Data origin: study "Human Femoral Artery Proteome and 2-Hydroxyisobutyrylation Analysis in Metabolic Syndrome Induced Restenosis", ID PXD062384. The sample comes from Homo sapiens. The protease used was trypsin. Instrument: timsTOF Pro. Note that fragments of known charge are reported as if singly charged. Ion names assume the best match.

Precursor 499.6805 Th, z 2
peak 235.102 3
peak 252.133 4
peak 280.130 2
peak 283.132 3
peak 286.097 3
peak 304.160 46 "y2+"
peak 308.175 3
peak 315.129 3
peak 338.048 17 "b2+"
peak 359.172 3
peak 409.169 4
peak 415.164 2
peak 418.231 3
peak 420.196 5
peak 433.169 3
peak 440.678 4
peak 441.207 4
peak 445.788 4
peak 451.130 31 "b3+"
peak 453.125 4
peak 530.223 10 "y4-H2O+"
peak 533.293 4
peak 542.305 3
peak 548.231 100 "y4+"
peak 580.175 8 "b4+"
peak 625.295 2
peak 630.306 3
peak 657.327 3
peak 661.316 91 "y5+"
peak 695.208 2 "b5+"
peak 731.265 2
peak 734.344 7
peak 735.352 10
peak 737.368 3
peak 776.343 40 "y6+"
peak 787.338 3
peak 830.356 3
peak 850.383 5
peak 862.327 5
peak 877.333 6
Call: C(+119.00)DLEDER
Estimated probability: 0.90
Alternatives: none
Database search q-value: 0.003 | Order not shown by the fragments: E6-R7